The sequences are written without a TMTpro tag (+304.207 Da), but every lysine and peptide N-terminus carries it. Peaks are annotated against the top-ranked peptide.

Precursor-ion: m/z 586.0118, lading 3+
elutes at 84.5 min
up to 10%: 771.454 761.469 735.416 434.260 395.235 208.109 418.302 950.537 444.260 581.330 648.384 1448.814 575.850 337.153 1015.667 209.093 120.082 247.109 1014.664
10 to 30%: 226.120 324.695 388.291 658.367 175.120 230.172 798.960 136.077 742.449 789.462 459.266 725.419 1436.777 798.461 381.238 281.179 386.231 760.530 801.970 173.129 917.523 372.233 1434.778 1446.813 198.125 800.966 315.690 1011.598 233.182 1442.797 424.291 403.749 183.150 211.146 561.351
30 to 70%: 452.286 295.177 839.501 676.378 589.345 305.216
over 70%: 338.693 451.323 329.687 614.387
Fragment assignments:
451.323	y1
614.387	y2
742.449	y3
839.501	y4
452.286	b1
589.345	b2
295.177	b2²⁺
676.378	b3
338.693	b3²⁺
789.462	b4
395.235	b4²⁺
917.523	b5
459.266	b5²⁺
725.419	y3-NH3
950.537	y5-NH3
658.367	b3-H2O
329.687	b3-H2O²⁺
771.454	b4-H2O
386.231	b4-H2O²⁺
424.291	a1
561.351	a2
648.384	a3
761.469	a4
198.125	internal QP-CO
226.120	internal QP
120.082	Imm-F
136.077	Imm-Y
305.216	tag ion
Leading candidate: FHSIQPQYK
Chance of being right: 99%
Molecular formula: C70[13C]14H128N16[15N]4O20 | Calculated monoisotopic mass: 1754.9965 Da | Share of listed intensity explained: 67% | Cleavages seen: 8 of 8 | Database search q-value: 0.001 | Protein: Double-stranded RNA-binding protein Staufen homolog 2 (Stau2, Q8CJ67) | Position in protein: 19-27 | Precursor neutral mass: 1755.014 Da

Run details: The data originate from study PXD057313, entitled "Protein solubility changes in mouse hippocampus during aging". Sample from Mus musculus. The study examines how protein solubility changes in the mouse hippocampus during aging, profiling soluble and insoluble protein fractions. Samples from different ages and fractions were labelled with 18-plex TMT, pooled, and fractionated by basic pH reverse phase chromatography, so each run holds all conditions. Recorded for this sample: run type: fraction series; material: hippocampus; fraction: 20. Digestion of the proteins employed trypsin. The measurements used Orbitrap Exploris 480 as the mass spectrometer and HCD for fragmentation.